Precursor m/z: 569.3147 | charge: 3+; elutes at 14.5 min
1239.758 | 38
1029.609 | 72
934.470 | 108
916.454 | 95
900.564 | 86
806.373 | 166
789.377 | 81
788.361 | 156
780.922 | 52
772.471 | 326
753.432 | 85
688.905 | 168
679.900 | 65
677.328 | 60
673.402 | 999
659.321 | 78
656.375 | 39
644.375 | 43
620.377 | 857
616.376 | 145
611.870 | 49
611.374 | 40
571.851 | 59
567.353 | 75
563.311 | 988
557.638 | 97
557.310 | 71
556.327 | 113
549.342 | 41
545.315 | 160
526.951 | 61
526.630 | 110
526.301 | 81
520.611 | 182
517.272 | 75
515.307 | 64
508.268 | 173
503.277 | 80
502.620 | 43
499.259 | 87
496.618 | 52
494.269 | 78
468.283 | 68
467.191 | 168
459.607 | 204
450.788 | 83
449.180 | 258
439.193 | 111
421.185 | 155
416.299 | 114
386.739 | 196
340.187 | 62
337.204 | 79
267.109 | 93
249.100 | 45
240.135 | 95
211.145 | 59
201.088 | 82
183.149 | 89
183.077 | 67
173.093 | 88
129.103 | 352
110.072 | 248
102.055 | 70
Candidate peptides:
#1 EAEHPIEKVGAELRK (very strong, 99%)
Molecular formula: C74H124N22O24
Error: +3.7 ppm
Intensity explained: 84%
Bond coverage: 11 of 14
Residues whose order the peaks leave open: A11-E12, L13-K15
Interpreted peaks:
102.055	a_1
110.072	immonium H
129.103	y_1-H2O
173.093	a_2
183.077	b_2-H2O
183.149	PI-CO internal
201.088	b_2
211.145	PI internal
249.100	EH-H2O internal
267.109	EH internal
337.204	y_6²⁺
340.187	PIE internal
386.739	y_7²⁺
416.299	y_3
439.193	a_4
449.180	b_4-H2O
450.788	y_8²⁺
459.607	y_12³⁺
467.191	b_4
468.283	PIEK internal
502.620	y_13³⁺
508.268	b_9-H2O²⁺
515.307	y_9²⁺
517.272	b_9²⁺
526.301	y_14³⁺
526.630	y_14³⁺+i
563.311	precursor-H2O³⁺
567.353	PIEKV internal
571.851	y_10²⁺
611.374	y_11-H2O²⁺
611.870	y_11-NH3²⁺
616.376	y_5
620.377	y_11²⁺
656.375	y_6-NH3
659.321	b_6-H2O
673.402	y_6
677.328	b_6
679.900	y_12-H2O²⁺
688.905	y_12²⁺
753.432	y_13²⁺
772.471	y_7
788.361	b_7-H2O
806.373	b_7
900.564	y_8
916.454	b_8-H2O
934.470	b_8
1029.609	y_9
1239.758	y_11

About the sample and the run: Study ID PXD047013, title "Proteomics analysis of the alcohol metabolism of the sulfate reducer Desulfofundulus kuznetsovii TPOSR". The origin of the sample is Desulfofundulus sp. TPOSR. The sample: strain: TPOSR (DSM 110707); genome: GCF_011393055.1; material: cells; treatment: lactate (20 mM) as electron donor; time: mid-exponential phase. Cleaved with trypsin. The instrument in this experiment was Orbitrap Exploris 480; ions were fragmented by HCD.